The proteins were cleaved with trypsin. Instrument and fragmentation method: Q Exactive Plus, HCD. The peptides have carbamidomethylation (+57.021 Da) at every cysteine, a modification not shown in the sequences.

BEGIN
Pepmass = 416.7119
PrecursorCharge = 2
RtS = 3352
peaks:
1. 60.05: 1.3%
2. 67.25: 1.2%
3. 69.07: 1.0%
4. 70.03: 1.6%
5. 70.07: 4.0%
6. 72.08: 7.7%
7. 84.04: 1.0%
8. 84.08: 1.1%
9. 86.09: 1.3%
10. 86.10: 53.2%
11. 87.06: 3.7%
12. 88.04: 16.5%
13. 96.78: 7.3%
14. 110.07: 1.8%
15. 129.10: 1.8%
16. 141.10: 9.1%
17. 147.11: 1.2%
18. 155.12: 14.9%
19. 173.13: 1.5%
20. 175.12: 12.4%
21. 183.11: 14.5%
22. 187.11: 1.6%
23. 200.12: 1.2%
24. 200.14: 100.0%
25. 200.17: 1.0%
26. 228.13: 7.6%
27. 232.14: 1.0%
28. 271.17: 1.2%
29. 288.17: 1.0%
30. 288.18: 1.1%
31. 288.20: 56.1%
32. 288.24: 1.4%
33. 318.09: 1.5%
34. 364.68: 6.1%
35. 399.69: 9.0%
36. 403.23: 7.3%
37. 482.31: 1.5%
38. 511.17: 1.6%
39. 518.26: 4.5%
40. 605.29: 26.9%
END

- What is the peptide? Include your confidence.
  NISDDLR (prob. 0.99)

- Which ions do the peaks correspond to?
  60.05  imm. S
86.10  imm. L/I
87.06  a1
88.04  imm. D
175.12  y1
200.14  a2
228.13  b2
271.17  y2-NH3
288.20  y2
318.09  SDD internal
403.23  y3
518.26  y4
605.29  y5